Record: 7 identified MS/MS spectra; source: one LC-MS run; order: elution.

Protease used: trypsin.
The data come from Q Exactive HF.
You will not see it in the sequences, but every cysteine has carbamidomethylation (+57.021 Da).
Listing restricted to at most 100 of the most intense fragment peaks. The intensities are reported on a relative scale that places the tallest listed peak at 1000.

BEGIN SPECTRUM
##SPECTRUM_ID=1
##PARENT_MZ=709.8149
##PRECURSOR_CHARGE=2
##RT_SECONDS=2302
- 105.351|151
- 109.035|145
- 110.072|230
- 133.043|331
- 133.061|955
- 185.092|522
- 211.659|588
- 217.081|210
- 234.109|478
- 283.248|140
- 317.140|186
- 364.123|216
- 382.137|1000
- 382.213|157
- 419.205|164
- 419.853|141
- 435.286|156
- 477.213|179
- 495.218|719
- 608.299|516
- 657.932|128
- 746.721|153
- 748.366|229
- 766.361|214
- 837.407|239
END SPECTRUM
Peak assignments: 133.061 is y1 +N, 234.109 is y2 +T, 382.137 is b3 +EDH, 495.218 is b4 +I, 608.299 is b5 +I, 766.361 is b7 +SA, 837.407 is b8 +A, 419.205 is b8²⁺, 317.140 is y3-H2O, 364.123 is b3-H2O, 477.213 is b4-H2O, 748.366 is b7-H2O, 217.081 is a2, 110.072 is Imm-H, 133.043 is Imm-C(cam)
Best match: EDHIISAASCTTN
Chance of being right: 0.99
Runners-up: none

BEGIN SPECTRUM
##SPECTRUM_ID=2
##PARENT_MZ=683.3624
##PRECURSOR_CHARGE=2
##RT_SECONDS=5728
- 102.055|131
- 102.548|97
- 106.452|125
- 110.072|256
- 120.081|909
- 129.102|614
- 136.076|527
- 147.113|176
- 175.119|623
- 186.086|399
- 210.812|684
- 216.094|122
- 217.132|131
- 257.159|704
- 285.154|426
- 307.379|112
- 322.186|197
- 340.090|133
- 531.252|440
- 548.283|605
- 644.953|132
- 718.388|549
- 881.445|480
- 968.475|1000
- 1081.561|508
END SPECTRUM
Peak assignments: 175.119 is y1 +R, 322.186 is y2 +F, 548.283 is y4 +PE, 718.388 is y6 +GI, 881.445 is y7 +Y, 968.475 is y8 +S, 1081.561 is y9 +L, 186.086 is b3 +AGG, 285.154 is b4 +V, 531.252 is y4-NH3, 257.159 is a4, 102.055 is Imm-E, 120.081 is Imm-F, 136.076 is Imm-Y
Best match: AGGVLSYGIPEFR
Chance of being right: 0.99
Runners-up: none

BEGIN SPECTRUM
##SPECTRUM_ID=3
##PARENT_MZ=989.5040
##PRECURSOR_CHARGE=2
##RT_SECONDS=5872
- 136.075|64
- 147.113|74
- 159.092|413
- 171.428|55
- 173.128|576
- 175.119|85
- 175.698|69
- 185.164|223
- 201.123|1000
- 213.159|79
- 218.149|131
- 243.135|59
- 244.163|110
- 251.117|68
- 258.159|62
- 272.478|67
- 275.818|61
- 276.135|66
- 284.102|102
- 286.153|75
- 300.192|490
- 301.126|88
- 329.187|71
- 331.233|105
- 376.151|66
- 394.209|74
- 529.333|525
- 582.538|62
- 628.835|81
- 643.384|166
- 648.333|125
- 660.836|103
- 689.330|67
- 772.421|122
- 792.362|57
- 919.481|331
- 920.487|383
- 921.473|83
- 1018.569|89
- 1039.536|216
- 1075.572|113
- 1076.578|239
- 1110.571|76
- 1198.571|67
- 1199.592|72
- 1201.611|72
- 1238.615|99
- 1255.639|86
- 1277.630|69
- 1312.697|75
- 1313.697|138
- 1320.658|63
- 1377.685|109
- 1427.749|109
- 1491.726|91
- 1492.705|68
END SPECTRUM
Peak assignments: 147.113 is y1 +K, 218.149 is y2 +A, 331.233 is y3 +L, 529.333 is y5 +PT, 643.384 is y6 +N, 772.421 is y7 +E, 919.481 is y8 +F, 1075.572 is y10 +GV, 201.123 is b2 +TV, 300.192 is b3 +V, 173.128 is a2, 258.159 is int. VW-CO, 286.153 is int. VW, 159.092 is Imm-W, 920.487 is y8 isotope, 1076.578 is y10 isotope
Best match: TVVWNGPM(ox)GVFENPTLAK with an M+2 precursor
Chance of being right: 0.90
Runners-up: none

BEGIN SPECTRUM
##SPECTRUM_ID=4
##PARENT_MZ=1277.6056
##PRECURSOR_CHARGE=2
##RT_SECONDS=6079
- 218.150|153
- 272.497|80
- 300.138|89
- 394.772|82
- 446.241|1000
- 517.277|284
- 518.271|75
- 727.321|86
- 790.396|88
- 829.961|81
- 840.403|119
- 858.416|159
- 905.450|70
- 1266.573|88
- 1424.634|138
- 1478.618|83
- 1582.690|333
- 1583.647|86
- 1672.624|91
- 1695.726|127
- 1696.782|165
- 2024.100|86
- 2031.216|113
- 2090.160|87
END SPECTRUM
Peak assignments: 218.150 is y2 +AK, 446.241 is y4 +PM, 517.277 is y5 +A, 790.396 is y7 +CL, 1266.573 is y11, 1424.634 is y13 +AS, 1582.690 is y15 +SA, 858.416 is b8, 1478.618 is y14-NH3, 727.321 is b7-H2O, 840.403 is b8-H2O, 300.138 is int. APM
Best match: TLTAEDNIISAASCTTNCLAPMAK with an M+1 precursor
Chance of being right: 0.90
Runners-up: none

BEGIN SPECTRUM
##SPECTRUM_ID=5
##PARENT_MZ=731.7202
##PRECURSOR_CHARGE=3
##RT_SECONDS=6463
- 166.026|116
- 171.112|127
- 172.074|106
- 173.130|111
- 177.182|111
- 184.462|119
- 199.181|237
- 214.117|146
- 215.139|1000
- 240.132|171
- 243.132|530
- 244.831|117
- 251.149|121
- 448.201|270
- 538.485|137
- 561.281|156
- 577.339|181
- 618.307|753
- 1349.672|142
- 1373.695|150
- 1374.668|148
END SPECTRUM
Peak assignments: 448.201 is y4, 561.281 is y5 +L, 618.307 is y6 +G, 243.132 is b2 +IE, 215.139 is a2, 171.112 is int. LG, 251.149 is int. IH
Best match: IEAGVIHVGDEVEILGLGEDK with an M+1 precursor
Chance of being right: 0.90
Runners-up: none

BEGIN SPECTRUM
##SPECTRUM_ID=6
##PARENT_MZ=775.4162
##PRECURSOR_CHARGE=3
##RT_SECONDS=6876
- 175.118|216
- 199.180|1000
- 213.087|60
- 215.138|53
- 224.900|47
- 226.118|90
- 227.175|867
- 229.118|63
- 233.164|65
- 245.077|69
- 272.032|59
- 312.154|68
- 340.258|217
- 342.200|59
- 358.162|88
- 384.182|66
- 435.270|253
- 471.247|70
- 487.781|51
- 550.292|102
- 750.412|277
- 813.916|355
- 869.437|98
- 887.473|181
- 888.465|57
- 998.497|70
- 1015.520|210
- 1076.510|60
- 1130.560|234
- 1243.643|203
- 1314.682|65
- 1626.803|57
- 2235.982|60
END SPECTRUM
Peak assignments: 175.118 is y1 +R, 435.270 is y3 +LF, 550.292 is y4 +D, 750.412 is y6 +SI, 887.473 is y7 +H, 1015.520 is y8 +Q, 1130.560 is y9 +D, 1243.643 is y10 +L, 1314.682 is y11 +A, 1626.803 is y14 +PTN, 813.916 is y14²⁺, 227.175 is b2 +IL, 340.258 is b3 +L, 998.497 is y8-NH3, 869.437 is y15-H2O²⁺, 199.180 is a2, 229.118 is int. LD, 245.077 is int. DE, 342.200 is int. LLD, 358.162 is int. LDE, 471.247 is int. LLDE
Best match: ILLLDEPTNALDQHSIDLFR with an M+1 precursor
Chance of being right: 0.99
Runners-up: none

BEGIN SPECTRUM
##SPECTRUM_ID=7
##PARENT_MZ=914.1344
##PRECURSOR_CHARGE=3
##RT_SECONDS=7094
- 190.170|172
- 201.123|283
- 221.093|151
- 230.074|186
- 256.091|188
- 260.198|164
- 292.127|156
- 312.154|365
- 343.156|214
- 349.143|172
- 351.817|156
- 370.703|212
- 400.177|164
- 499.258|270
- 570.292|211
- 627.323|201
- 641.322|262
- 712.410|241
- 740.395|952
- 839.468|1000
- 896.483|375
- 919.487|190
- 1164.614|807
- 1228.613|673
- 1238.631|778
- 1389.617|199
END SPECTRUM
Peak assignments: 260.198 is y2 +LK, 570.292 is y4 +YM(ox), 641.322 is y5 +A, 1228.613 is y10, 499.258 is b4, 627.323 is b5 +Q, 740.395 is b6 +I, 370.703 is b6²⁺, 839.468 is b7 +V, 896.483 is b8 +G, 1238.631 is b11 +IND, 1164.614 is y10-CH4SO, 230.074 is int. ND, 312.154 is int. PVD, 343.156 is int. NDI, 400.177 is int. GIND
Best match: RNDIQIVGINDLCPVDYLAYM(ox)LK with an M+1 precursor
Chance of being right: 0.90
Runners-up: none